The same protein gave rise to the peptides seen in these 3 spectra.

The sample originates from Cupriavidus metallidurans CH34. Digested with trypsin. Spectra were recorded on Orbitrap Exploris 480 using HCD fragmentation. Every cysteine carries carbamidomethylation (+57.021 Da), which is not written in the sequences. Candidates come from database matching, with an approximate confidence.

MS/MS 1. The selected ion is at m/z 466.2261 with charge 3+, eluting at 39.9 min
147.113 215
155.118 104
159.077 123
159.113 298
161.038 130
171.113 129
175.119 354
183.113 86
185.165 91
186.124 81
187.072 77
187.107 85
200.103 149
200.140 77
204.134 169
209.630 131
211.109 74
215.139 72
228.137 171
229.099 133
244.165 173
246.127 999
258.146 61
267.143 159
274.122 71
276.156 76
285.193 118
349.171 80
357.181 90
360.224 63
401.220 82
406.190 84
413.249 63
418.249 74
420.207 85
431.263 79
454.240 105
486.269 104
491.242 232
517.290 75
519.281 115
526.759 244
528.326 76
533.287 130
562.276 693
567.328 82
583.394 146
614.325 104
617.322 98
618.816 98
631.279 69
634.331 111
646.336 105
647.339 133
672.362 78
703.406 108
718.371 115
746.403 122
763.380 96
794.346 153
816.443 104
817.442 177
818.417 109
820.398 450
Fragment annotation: 175.12 [y1]; 418.25 [y3]; 209.63 [y3^2]; 533.29 [y4]; 267.14 [y4^2]; 406.19 [y6^2]; 491.24 [y8^2]; 526.76 [y9^2]; 562.28 [y10^2]; 618.82 [y11^2]; 274.12 [b2]; 401.22 [y3-NH3]; 631.28 [y5-NH3]; 794.35 [y6-NH3]; 246.13 [a2]; 200.10 [int(AAG)]
Sequence: CIAAGIYDDSRR (99%)

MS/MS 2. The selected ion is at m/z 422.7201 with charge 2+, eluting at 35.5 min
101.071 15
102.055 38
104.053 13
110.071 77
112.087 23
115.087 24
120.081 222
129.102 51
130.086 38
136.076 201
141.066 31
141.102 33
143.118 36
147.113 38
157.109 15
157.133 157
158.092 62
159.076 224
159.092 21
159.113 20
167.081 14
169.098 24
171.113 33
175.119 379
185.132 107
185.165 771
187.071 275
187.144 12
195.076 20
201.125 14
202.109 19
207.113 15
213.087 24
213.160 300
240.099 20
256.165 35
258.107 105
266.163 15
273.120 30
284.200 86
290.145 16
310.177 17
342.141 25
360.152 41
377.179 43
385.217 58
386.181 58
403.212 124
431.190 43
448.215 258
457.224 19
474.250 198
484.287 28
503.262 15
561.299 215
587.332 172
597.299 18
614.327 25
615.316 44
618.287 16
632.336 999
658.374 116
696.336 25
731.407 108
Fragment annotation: 175.12 [y1]; 403.21 [y3]; 474.25 [y4]; 587.33 [y5]; 658.37 [y6]; 187.07 [b2]; 258.11 [b3]; 157.11 [y1-H2O]; 158.09 [y1-NH3]; 386.18 [y3-NH3]; 457.22 [y4-NH3]; 240.10 [b3-H2O]; 159.08 [a2]; 256.17 [int(AAL)]; 104.05 [immonium M]; 112.09 [immonium R-NH3]
Sequence: DAALAPMR (99%)
Apparently also in the isolation window: LVALASDR, charge 2, m/z 422.75; its peaks: 213.16 [b2]; 290.15 [y2]; 377.18 [y3]; 448.22 [y4]; 561.30 [y5]; 632.34 [y6]; 731.41 [y7]

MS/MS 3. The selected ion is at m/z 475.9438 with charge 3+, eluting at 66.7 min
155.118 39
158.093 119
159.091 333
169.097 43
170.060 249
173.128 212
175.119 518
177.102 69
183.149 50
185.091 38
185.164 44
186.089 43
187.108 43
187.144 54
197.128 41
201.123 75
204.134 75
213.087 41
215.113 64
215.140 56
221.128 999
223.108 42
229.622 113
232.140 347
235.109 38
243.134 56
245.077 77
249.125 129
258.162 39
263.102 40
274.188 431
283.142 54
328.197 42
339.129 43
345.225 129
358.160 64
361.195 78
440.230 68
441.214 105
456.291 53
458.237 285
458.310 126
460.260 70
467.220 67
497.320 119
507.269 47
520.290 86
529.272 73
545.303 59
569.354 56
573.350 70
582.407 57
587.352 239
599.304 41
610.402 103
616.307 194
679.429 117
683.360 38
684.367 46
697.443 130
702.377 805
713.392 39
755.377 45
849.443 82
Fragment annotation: 175.12 [y1]; 458.24 [y4]; 229.62 [y4^2]; 529.27 [y5]; 616.31 [y6]; 497.32 [b5]; 610.40 [b6]; 697.44 [b7]; 158.09 [y1-NH3]; 440.23 [y4-H2O]; 441.21 [y4-NH3]; 679.43 [b7-H2O]; 582.41 [a6]
Sequence: RLVAGLSLSAPADR (99%)
Apparently also in the isolation window: TFDELIGR, charge 2, m/z 475.75; its peaks: 232.14 [y2]; 249.13 [b2]; 345.23 [y3]; 458.31 [y4]; 587.35 [y5]; 702.38 [y6]; 849.44 [y7]

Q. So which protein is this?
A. Transcriptional regulator, IclR family (Rmet_1205, Q1LP35).

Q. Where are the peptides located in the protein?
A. DAALAPMR (91-98), CIAAGIYDDSRR (209-220), RLVAGLSLSAPADR (220-233).

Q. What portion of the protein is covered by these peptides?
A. Residues covered: 33; residues in the protein: 261; coverage: 13%.